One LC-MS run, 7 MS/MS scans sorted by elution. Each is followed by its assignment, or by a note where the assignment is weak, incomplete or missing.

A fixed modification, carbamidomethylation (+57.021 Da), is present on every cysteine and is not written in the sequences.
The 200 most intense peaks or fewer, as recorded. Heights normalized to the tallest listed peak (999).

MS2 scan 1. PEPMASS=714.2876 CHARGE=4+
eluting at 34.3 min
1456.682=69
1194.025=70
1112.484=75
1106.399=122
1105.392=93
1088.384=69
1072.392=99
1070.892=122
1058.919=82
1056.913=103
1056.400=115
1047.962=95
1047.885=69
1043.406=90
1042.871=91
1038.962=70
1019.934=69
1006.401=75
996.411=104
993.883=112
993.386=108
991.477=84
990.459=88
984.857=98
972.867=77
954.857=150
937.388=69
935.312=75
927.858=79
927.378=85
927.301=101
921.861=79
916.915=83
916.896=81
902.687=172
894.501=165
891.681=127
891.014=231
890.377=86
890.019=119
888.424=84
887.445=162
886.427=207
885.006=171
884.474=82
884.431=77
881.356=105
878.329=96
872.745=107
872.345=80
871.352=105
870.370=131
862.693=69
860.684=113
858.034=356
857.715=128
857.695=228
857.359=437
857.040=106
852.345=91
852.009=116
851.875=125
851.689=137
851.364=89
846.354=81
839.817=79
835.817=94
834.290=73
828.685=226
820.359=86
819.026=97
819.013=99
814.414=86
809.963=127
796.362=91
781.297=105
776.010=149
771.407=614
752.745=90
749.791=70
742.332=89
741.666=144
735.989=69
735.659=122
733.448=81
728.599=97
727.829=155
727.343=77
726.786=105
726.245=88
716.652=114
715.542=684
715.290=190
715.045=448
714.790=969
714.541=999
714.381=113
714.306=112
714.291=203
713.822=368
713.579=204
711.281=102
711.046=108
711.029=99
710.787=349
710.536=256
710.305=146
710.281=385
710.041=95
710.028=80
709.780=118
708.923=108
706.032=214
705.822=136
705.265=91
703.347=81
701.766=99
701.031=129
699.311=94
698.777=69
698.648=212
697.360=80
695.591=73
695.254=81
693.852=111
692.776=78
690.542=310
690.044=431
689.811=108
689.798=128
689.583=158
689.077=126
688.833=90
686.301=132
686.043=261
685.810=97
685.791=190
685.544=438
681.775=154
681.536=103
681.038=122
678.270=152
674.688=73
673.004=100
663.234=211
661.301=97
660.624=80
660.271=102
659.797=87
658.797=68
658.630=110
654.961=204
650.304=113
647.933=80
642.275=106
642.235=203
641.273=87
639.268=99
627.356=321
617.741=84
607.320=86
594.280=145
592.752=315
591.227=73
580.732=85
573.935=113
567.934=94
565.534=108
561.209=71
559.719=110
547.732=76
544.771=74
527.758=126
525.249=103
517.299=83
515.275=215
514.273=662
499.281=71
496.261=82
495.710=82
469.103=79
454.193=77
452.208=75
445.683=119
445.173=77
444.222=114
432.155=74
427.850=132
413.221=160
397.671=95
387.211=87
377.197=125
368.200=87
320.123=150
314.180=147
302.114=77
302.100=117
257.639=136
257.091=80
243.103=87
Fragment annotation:
413.22  y3 +HTR
514.27  y4 +T
257.64  y4²⁺
627.36  y5 +L
314.18  y5²⁺
771.41  y7 +GS
886.43  y8 +D
594.28  y11²⁺ +DSV
658.80  y12²⁺ +E
727.34  y13²⁺ +H
916.92  y16²⁺ +NQH
990.46  y17²⁺ +F
660.62  y17³⁺
698.65  y18³⁺ +N
741.67  y19³⁺ +E
890.02  y22³⁺ +DS[Phospho]Y
302.11  b2 +WD
469.10  b3 +S[Phospho]
834.29  b12²⁺
935.31  b14²⁺ +DS
984.86  b15²⁺ +V
695.25  b16³⁺ +D
1070.89  b17²⁺ +G
496.26  y4-H2O
697.36  y6-NH3
377.20  y7-H2O²⁺
527.76  y10-H2O²⁺
650.30  y12-NH3²⁺
851.36  y15-NH3²⁺
1038.96  y18-NH3²⁺
663.23  b5-H3PO4
993.39  b16-H3PO4²⁺
1105.39  b18-H2O²⁺
689.80  p-H3PO4⁴⁺
709.78  p-H2O⁴⁺
710.04  p-NH3⁴⁺
714.29  p⁴⁺
515.28  y4 13C
695.59  b16³⁺ 13C
710.03  p-H2O⁴⁺ 13C
993.88  b16-H3PO4²⁺ 13C
Peptide: WDS[Phospho]YENFNQHHEDSVDGSLTHTR [about even, 55%]; alternatively WDSYENFNQHHEDS[Phospho]VDGSLTHTR [less likely, 25%]; alternatively WDSY[Phospho]ENFNQHHEDSVDGSLTHTR [less likely, 10%]
Protein: Tensin-2 (TNS2, Q63HR2)
Precursor neutral mass: 2853.121 Da

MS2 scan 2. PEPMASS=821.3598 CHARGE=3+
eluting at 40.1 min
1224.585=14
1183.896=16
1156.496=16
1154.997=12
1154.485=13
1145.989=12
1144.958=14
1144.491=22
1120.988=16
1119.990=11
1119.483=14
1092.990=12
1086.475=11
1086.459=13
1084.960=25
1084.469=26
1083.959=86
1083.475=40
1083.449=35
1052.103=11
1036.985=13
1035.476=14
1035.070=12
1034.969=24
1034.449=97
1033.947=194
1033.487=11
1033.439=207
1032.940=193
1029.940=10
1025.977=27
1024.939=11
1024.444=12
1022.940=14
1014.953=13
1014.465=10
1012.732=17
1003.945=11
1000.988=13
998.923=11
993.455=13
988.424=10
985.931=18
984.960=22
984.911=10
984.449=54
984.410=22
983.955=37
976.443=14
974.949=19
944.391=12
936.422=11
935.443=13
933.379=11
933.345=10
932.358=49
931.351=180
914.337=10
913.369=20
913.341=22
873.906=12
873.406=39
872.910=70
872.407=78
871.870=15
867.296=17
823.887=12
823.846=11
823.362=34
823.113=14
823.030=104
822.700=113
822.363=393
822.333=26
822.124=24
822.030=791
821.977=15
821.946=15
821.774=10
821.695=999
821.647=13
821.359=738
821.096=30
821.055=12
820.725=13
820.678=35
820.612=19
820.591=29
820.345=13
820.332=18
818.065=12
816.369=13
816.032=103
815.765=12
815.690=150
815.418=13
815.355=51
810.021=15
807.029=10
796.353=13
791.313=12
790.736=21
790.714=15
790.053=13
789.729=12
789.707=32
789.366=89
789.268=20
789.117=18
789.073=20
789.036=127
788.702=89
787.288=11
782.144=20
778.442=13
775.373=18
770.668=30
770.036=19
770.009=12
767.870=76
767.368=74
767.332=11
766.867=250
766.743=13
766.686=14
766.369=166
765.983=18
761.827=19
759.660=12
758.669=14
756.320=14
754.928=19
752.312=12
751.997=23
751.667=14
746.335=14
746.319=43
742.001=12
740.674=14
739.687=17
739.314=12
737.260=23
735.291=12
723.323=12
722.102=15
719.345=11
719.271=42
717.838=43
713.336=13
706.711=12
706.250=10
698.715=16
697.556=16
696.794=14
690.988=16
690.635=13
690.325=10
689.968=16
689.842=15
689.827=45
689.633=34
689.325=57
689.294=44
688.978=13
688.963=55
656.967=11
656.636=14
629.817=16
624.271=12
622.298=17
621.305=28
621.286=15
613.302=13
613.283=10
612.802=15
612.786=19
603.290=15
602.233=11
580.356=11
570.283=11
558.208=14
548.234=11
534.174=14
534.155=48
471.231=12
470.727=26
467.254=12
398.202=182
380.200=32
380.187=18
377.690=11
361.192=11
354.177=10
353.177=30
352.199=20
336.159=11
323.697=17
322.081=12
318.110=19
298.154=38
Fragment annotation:
377.69  y6²⁺
470.73  y8²⁺ +GE
689.33  y12²⁺
717.84  y13²⁺ +G
766.37  y14²⁺ +P
823.89  y15²⁺ +D
872.41  y16²⁺ +P
984.41  y18²⁺ +GS[Phospho]
1032.94  y19²⁺ +P
1083.48  y20²⁺ +T
746.32  y21³⁺ +A
1154.49  y22²⁺ +A
398.20  b5
719.27  b8 +PGS[Phospho]
931.35  b10 +PD
1144.49  b23²⁺
603.29  y10-H2O²⁺
935.44  y18-H3PO4²⁺
983.96  y19-H3PO4²⁺
1024.44  y19-NH3²⁺
1145.99  y22-NH3²⁺
380.19  b5-H2O
621.31  b8-H3PO4
913.34  b10-H2O
788.70  p-H3PO4³⁺
815.36  p-H2O³⁺
815.69  p-NH3³⁺
821.36  p³⁺
322.08  internal PGS[Phospho]
534.16  internal PGS[Phospho]PD
624.27  internal PGPWGE
471.23  y8²⁺ 13C
689.83  y12²⁺ 13C
690.33  y12²⁺ 13C2
766.87  y14²⁺ 13C
767.37  y14²⁺ 13C2
767.87  y14²⁺ 13C3
789.04  p-H3PO4³⁺ 13C
816.03  p-NH3³⁺ 13C
816.37  p-NH3³⁺ 13C2
821.70  p³⁺ 13C
872.91  y16²⁺ 13C
873.41  y16²⁺ 13C2
873.91  y16²⁺ 13C3
914.34  b10-H2O 13C
932.36  b10 13C
984.45  y19-H3PO4²⁺ 13C
984.91  y18²⁺ 13C
984.96  y19-H3PO4²⁺ 13C2
1024.94  y19-NH3²⁺ 13C
1033.44  y19²⁺ 13C
1033.95  y19²⁺ 13C2
1034.45  y19²⁺ 13C3
1155.00  y22²⁺ 13C
Peptide: GPAATPGS[Phospho]PDPGPGPWGEEHLAER [highly likely, 90%]
Bond coverage: 13 of 23
Protein: OTU domain-containing protein 1 (OTUD1, Q5VV17)
Precursor neutral mass: 2461.058 Da

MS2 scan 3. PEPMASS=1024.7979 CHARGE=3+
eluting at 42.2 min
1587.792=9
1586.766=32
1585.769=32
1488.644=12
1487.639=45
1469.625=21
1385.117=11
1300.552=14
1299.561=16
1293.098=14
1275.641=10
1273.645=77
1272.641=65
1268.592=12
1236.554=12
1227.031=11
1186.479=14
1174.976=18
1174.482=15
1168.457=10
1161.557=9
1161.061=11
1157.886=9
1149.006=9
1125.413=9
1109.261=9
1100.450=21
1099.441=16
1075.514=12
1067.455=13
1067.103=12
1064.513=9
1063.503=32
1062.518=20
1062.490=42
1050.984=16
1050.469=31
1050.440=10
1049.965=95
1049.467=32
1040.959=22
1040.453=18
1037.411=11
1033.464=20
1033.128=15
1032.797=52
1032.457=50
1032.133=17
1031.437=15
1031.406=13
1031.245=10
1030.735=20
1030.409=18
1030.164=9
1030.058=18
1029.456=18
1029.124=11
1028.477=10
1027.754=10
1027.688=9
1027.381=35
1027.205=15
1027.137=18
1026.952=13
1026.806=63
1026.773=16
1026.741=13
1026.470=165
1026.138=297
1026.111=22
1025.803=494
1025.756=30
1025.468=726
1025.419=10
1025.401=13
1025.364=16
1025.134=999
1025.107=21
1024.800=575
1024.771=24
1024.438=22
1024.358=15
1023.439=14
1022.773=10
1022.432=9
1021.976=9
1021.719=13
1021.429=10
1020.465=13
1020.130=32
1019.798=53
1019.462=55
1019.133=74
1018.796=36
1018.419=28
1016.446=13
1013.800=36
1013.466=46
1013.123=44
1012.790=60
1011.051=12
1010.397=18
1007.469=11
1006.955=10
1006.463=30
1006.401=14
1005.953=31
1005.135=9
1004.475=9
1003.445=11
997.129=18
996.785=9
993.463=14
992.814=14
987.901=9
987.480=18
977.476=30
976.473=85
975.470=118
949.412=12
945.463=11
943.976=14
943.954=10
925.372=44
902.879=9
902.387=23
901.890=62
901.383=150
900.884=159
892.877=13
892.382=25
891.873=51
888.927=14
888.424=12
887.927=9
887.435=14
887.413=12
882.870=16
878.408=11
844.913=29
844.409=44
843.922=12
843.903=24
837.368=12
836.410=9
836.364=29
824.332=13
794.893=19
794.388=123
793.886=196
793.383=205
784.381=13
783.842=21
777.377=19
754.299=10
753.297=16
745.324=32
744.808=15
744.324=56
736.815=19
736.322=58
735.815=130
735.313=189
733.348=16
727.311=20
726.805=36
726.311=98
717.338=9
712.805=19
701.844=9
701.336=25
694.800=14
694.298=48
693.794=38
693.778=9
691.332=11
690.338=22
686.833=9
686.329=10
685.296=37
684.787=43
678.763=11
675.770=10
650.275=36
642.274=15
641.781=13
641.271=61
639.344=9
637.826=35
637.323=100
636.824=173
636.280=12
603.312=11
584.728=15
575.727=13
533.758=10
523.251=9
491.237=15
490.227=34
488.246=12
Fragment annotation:
490.23  y4
603.31  y5 +L
690.34  y6 +S
777.38  y7 +S
878.41  y8 +T
975.47  y9 +P
488.25  y9²⁺
1062.52  y10 +S
1272.64  y12 +PL
636.82  y12²⁺
701.34  y13²⁺ +E
1585.77  y15 +PS
793.38  y15²⁺
843.92  y16²⁺ +T
887.44  y17²⁺ +S
943.98  y18²⁺ +L
987.48  y19²⁺ +S
1268.59  y25²⁺
753.30  b6
824.33  b7 +A
925.37  b8 +T
1099.44  b10 +SS
1186.48  b11 +S
1299.56  b12 +L
650.28  b12²⁺
693.79  b13²⁺ +S
1487.64  b14 +T
744.32  b14²⁺
836.36  b16²⁺ +PS
900.88  b17²⁺ +E
949.41  b18²⁺ +P
1005.95  b19²⁺ +L
1049.47  b20²⁺ +S
1385.12  b27²⁺
523.25  y10-NH3²⁺
784.38  y15-H2O²⁺
1168.46  b11-H2O
584.73  b11-H2O²⁺
641.27  b12-H2O²⁺
641.78  b12-NH3²⁺
684.79  b13-H2O²⁺
1469.63  b14-H2O
735.31  b14-H2O²⁺
783.84  b15-H2O²⁺
891.87  b17-H2O²⁺
1040.45  b20-H2O²⁺
1227.03  b24-NH3²⁺
1018.80  p-H2O³⁺
1019.13  p-NH3³⁺
1024.80  p³⁺
637.32  y12²⁺ 13C
637.83  y12²⁺ 13C2
694.30  b13²⁺ 13C
694.80  b13²⁺ 13C2
701.84  y13²⁺ 13C
735.82  b14-H2O²⁺ 13C
736.32  b14-H2O²⁺ 13C2
754.30  b6 13C
793.89  y15²⁺ 13C
794.39  y15²⁺ 13C2
794.89  y15²⁺ 13C3
892.38  b17-H2O²⁺ 13C
892.88  b17-H2O²⁺ 13C2
901.38  b17²⁺ 13C
901.89  b17²⁺ 13C2
902.39  b17²⁺ 13C3
976.47  y9 13C
977.48  y9 13C2
1006.46  b19²⁺ 13C
1019.46  p-NH3³⁺ 13C
1019.80  p-NH3³⁺ 13C2
1020.13  p-NH3³⁺ 13C3
1025.13  p³⁺ 13C
1040.96  b20-H2O²⁺ 13C
1100.45  b10 13C
1273.65  y12 13C
1488.64  b14 13C
1586.77  y15 13C
Peptide: RNS[Phospho]VDTATSSSLSTPSEPLSPTSSLGEER [more likely than not, 80%]; alternatively RNSVDT[Phospho]ATSSSLSTPSEPLSPTSSLGEER [less likely, 20%]
Protein: Glycogen [starch] synthase, muscle (GYS1, P13807)
Precursor neutral mass: 3071.372 Da

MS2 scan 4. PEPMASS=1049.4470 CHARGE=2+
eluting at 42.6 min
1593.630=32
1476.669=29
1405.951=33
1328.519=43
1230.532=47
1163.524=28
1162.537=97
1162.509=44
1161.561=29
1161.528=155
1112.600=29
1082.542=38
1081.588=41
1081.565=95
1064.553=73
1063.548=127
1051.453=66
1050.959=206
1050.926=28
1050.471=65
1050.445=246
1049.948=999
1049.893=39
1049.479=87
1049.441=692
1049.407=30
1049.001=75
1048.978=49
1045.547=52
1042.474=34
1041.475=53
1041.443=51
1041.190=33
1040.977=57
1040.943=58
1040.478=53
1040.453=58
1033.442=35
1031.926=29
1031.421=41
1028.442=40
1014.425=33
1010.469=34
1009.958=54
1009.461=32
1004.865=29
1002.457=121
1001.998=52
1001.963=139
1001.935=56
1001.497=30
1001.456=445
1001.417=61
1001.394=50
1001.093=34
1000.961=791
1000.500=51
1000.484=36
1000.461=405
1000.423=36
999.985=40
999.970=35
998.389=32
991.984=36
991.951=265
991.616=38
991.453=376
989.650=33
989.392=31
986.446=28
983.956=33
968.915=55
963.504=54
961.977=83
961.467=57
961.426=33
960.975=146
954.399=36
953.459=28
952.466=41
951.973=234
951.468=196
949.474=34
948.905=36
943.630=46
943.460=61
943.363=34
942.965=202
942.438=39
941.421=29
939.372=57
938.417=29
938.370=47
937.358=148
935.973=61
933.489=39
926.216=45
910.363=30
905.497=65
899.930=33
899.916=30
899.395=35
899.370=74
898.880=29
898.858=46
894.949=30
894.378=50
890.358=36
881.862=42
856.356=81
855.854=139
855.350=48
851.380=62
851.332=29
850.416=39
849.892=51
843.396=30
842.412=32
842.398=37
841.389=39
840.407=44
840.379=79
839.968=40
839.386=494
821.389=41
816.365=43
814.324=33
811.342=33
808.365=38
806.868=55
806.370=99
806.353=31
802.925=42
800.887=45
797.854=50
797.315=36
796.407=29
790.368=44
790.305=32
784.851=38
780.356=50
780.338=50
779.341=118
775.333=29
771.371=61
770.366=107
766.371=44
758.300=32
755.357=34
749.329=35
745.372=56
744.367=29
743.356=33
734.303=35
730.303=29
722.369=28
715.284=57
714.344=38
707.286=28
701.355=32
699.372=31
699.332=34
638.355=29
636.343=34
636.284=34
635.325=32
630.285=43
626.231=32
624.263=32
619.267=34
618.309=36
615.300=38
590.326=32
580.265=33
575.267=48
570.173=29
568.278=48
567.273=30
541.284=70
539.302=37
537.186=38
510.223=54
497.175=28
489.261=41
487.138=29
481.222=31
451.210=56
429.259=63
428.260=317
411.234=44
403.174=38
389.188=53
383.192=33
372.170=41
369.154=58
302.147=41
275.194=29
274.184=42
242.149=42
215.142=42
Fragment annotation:
274.18  y2 +VR
428.26  y4 +PG
779.34  y7 +PSS[Phospho]
1161.53  y11
1328.52  y12 +S[Phospho]
855.35  y15²⁺ +PFH
898.86  y16²⁺ +S
302.15  b3 +AMV
389.19  b4 +S
770.37  b7 +PFH
937.36  b8 +S[Phospho]
411.23  y4-NH3
1063.55  y11-H3PO4
1230.53  y12-H3PO4
806.37  y15-H3PO4²⁺
849.89  y16-H3PO4²⁺
890.36  y16-NH3²⁺
615.30  b6-H2O
839.39  b8-H3PO4
1000.46  p-H3PO4²⁺
1040.45  p-H2O²⁺
1049.44  p²⁺
383.19  internal PPST
567.27  internal PPSTPS
771.37  b7 13C
780.34  y7 13C
806.87  y15-H3PO4²⁺ 13C
938.37  b8 13C
1000.96  p-H3PO4²⁺ 13C
1049.95  p²⁺ 13C
1050.45  p²⁺ 13C2
1064.55  y11-H3PO4 13C
1162.54  y11 13C
Peptide: AMVSPFHS[Phospho]PPSTPSS[Phospho]PGVR [highly likely, 85%]; alternatively another sequence or form [less likely, 15%]
Bond coverage: 7 of 18
Protein: CapZ-interacting protein (RCSD1, Q6JBY9)
Precursor neutral mass: 2096.879 Da

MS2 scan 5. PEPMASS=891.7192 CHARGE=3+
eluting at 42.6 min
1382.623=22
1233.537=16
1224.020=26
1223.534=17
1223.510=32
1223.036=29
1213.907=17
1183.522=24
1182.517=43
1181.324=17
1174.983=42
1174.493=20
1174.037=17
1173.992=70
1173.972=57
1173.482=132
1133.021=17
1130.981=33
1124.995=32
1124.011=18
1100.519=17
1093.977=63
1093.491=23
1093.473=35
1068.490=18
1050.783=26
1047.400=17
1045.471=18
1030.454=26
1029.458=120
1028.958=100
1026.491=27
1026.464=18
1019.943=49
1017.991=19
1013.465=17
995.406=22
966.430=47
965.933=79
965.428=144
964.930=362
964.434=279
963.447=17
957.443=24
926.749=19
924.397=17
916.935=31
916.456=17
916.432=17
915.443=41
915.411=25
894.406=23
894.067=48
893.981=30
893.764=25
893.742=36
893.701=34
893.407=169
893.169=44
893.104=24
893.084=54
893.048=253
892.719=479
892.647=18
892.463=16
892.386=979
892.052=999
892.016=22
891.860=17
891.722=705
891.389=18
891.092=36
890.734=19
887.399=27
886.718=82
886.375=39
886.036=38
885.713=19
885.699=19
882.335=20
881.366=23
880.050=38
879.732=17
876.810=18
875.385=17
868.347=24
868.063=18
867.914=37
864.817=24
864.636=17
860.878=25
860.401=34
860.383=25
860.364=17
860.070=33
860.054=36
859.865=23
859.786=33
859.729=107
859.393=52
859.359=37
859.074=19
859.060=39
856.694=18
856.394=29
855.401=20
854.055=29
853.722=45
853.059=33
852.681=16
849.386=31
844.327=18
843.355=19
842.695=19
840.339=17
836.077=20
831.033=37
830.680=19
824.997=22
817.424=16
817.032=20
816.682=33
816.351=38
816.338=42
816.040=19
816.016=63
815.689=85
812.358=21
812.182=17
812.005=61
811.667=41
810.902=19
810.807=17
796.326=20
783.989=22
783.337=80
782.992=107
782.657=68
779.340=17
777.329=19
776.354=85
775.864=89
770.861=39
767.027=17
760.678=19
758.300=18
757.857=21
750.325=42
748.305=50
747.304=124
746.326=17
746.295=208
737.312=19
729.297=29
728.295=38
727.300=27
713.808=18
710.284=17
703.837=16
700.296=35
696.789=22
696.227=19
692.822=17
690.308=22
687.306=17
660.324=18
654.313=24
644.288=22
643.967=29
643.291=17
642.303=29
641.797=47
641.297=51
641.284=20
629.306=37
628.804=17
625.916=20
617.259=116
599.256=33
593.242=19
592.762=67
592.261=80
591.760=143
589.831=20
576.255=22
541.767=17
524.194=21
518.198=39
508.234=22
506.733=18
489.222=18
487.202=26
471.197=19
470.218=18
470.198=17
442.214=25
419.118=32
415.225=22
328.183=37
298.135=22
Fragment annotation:
415.23  y4
1182.52  y11
591.76  y11²⁺
641.30  y12²⁺ +V
1382.62  y13 +T
775.86  y15²⁺ +PA
859.36  y16²⁺ +S[Phospho]
964.43  y18²⁺ +PL
1028.96  y19²⁺ +E
1093.47  y20²⁺ +E
1173.48  y21²⁺ +C
782.66  y21³⁺
1223.04  y22²⁺ +V
815.69  y22³⁺
328.18  b3 +EVV
617.26  b5 +CE
746.30  b6 +E
843.36  b7 +P
641.28  y6-H2O
915.44  y18-H3PO4²⁺
1019.94  y19-H2O²⁺
1174.04  y22-H3PO4²⁺
470.20  b4-H2O
599.26  b5-H2O
728.30  b6-H2O
859.06  p-H3PO4³⁺
885.71  p-H2O³⁺
886.04  p-NH3³⁺
891.72  p³⁺
419.12  internal CEE
592.26  y11²⁺ 13C
592.76  y11²⁺ 13C2
641.80  y12²⁺ 13C
642.30  y12²⁺ 13C2
729.30  b6-H2O 13C
747.30  b6 13C
748.31  b6 13C2
782.99  y21³⁺ 13C
816.02  y22³⁺ 13C
816.35  y22³⁺ 13C2
816.68  y22³⁺ 13C3
859.39  p-H3PO4³⁺ 13C
859.73  p-H3PO4³⁺ 13C2
886.38  p-NH3³⁺ 13C
892.05  p³⁺ 13C
892.39  p³⁺ 13C2
892.72  p³⁺ 13C3
964.93  y18²⁺ 13C
965.43  y18²⁺ 13C2
965.93  y18²⁺ 13C3
1029.46  y19²⁺ 13C
1093.98  y20²⁺ 13C
1173.99  y21²⁺ 13C
1174.49  y21²⁺ 13C2
1183.52  y11 13C
1223.53  y22²⁺ 13C
Peptide: EVVCEEPLS[Phospho]PATVPGMHTEDNPGK [almost certain, 99%]
Bond coverage: 12 of 23
Protein: Interferon gamma receptor 1 (IFNGR1, P15260)
Precursor neutral mass: 2672.136 Da

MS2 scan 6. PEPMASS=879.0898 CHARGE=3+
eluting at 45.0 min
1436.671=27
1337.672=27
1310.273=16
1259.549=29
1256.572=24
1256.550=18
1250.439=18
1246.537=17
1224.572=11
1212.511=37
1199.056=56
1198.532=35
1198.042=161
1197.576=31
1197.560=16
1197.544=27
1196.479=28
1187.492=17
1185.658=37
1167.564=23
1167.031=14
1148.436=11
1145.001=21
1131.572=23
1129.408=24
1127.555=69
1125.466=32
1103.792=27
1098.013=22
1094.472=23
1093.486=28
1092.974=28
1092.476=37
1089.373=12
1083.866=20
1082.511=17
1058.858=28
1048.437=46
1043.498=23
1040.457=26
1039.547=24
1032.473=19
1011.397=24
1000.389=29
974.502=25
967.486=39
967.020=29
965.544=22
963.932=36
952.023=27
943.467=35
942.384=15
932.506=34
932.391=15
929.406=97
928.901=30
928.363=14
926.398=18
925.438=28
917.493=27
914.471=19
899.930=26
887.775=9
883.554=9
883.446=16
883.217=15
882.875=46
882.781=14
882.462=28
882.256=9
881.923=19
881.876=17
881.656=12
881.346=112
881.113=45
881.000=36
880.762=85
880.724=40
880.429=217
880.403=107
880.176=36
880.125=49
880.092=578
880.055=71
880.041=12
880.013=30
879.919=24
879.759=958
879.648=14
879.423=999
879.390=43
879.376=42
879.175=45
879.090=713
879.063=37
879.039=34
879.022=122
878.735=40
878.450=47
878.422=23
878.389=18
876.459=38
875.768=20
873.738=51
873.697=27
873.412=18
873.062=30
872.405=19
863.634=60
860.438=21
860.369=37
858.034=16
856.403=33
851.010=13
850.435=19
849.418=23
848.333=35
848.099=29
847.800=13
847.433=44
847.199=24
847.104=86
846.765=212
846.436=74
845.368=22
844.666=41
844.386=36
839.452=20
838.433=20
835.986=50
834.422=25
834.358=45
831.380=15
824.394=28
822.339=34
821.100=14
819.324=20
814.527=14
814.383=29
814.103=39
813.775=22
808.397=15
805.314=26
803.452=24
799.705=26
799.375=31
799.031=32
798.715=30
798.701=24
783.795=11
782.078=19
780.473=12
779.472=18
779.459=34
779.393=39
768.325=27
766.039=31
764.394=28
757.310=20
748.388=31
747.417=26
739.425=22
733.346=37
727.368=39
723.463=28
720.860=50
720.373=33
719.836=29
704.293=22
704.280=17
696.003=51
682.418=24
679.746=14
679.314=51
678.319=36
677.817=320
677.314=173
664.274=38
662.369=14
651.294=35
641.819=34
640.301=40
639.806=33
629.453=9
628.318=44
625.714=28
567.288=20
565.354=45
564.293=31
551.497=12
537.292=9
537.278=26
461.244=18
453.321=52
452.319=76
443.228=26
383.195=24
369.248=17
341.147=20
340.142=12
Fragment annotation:
537.29  y4
704.28  y5 +S[Phospho]
932.39  y7 +LD
1256.57  y10 +PQV
677.31  y11²⁺ +P
928.90  y15²⁺
1092.48  y18²⁺ +PET
1197.54  y20²⁺ +PI
452.32  b4
779.46  b7 +PET
641.82  b11²⁺
1167.03  b20²⁺
834.42  y7-H3PO4
628.32  y11-H3PO4²⁺
1436.67  y12-H3PO4
831.38  y14-H3PO4²⁺
803.45  b15-H3PO4²⁺
917.49  b17-H3PO4²⁺
846.44  p-H3PO4³⁺
879.09  p³⁺
846.77  p-H3PO4³⁺ 13C
847.10  p-H3PO4³⁺ 13C2
847.43  p-H3PO4³⁺ 13C3
1092.97  y18²⁺ 13C
1093.49  y18²⁺ 13C2
Peptide: KIPIPETPPQT[Phospho]PPQVLDS[Phospho]PHQR [highly likely, 90%]
Bond coverage: 9 of 21
Protein: Connector enhancer of kinase suppressor of ras 1 (CNKSR1, Q969H4)
Precursor neutral mass: 2634.248 Da

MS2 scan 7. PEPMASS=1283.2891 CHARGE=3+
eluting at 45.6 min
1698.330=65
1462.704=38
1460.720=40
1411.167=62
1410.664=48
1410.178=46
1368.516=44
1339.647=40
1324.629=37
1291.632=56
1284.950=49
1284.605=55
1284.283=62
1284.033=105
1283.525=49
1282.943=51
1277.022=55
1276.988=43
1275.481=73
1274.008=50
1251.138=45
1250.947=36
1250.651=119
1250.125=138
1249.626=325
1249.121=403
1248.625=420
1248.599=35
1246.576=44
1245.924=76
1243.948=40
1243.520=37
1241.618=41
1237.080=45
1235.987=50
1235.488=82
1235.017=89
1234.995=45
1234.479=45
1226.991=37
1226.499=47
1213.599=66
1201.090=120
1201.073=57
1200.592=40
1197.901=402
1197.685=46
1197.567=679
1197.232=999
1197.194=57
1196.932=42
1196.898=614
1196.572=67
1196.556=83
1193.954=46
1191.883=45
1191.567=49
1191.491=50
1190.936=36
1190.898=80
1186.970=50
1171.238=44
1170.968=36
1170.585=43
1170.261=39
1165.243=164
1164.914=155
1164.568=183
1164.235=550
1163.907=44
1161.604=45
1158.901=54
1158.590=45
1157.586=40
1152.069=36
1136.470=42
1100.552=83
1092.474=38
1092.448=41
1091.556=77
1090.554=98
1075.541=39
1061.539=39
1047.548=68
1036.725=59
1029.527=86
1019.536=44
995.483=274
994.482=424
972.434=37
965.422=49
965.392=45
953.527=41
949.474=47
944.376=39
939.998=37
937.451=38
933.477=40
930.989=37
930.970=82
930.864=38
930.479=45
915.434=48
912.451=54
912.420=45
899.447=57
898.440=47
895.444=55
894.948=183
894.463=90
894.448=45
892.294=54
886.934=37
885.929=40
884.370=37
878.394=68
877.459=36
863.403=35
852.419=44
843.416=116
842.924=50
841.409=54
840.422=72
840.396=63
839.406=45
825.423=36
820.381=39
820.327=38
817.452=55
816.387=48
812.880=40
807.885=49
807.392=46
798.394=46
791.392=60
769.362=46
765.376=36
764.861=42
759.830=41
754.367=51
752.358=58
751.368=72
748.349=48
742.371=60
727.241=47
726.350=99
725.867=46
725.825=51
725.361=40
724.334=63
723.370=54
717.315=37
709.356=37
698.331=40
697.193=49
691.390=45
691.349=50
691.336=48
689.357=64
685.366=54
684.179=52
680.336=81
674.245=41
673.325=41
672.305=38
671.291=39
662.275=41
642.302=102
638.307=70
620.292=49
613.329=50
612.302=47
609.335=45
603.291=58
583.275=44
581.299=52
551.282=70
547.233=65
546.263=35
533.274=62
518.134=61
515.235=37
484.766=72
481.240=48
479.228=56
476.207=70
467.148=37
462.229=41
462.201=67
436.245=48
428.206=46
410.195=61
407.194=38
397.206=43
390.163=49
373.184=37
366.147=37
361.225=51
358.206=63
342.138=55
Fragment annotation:
479.23  y4
689.36  y6 +PL
817.45  y7 +K
1090.55  y10 +SAD
1161.60  y11 +A
581.30  y11²⁺
1248.63  y12 +S
725.36  y14²⁺ +NS
894.46  y18²⁺
1410.18  y29²⁺
1196.57  y37³⁺
358.21  b3 +IFP
685.37  b6 +PET
843.42  b8 +SA
1029.53  b10 +SV
1100.55  b11 +A
462.20  y4-NH3
885.93  y18-NH3²⁺
1191.57  y25-NH3²⁺
754.37  b7-H2O
825.42  b8-H2O
912.45  b9-H2O
1250.65  p-H3PO4³⁺
551.28  internal PPPSTA
583.28  internal PPETSA
725.87  y14²⁺ 13C
1091.56  y10 13C
1249.63  y12 13C
Peptide: IFPPETSASVAAT[Phospho]PPPSTASAPAAVNSSASADKPLSNMK [about even, 40%]; alternatively IFPPETSASVAATPPPSTAS[Phospho]APAAVNSSASADKPLSNMK [less likely, 20%]; alternatively IFPPETSASVAATPPPS[Phospho]TASAPAAVNSSASADKPLSNMK [less likely, 15%]; alternatively IFPPETSASVAATPPPST[Phospho]ASAPAAVNSSASADKPLSNMK [less likely, 5%]; alternatively another sequence or form [less likely, 20%]
Protein: Poly [ADP-ribose] polymerase 1 (PARP1, P09874)
Precursor neutral mass: 3846.845 Da

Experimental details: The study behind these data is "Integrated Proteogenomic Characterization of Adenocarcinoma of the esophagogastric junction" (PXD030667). The sample analysed here came from Homo sapiens. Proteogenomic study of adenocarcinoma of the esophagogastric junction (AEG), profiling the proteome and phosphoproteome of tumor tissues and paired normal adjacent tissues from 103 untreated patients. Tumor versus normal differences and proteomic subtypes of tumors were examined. Peptides were generated by digestion with trypsin. Run on autoflex.